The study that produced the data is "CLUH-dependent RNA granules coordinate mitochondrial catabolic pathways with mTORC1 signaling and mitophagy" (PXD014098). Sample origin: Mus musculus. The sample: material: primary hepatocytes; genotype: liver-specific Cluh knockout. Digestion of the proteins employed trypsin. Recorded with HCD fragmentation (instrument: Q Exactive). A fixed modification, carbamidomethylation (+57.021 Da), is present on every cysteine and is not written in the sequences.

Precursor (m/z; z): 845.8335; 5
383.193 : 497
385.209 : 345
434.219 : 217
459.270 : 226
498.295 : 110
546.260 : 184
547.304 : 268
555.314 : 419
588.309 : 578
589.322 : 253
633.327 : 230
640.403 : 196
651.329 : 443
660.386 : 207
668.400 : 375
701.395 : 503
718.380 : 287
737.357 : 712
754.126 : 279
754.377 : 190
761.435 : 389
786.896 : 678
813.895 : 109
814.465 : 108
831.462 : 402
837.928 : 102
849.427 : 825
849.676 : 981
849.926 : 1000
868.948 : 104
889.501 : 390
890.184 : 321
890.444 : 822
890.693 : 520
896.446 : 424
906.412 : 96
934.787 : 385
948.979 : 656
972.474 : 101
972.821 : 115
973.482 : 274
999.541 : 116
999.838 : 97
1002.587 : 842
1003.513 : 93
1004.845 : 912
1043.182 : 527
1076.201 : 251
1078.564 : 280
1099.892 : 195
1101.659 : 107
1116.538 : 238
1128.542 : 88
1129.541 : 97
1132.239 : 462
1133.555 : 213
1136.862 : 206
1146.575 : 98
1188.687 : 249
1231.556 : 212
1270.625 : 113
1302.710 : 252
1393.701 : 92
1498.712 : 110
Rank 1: AIAELGIYPAVDPLDSTSRIMDPNIVGN[+0.9840]EHYDVARGVQK (confidence 55%); else AIAELGIYPAVDPLDSTSRIMDPNIVGNEHYDVARGVQ[+0.9840]K (confidence 25%); else none of these (confidence 20%)
These differ only in where the modification sits.
Protein's organism: Mus musculus
Labelled peaks for the leading candidate: 383.193 int. PAVD; 385.209 b4; 498.295 b5; 555.314 b6; 640.403 a7; 651.329 y11^2; 668.400 b7; 737.357 y13^2; 786.896 y14^2; 831.462 b8; 896.446 y24^3; 934.787 y25^3; 948.979 y17^2; 972.474 y26^3; 999.541 b10; 1004.845 y27^3; 1043.182 y28^3; 1076.201 y29^3; 1099.892 y30^3; 1128.542 y20^2; 1132.239 y31^3; 1270.625 b24^2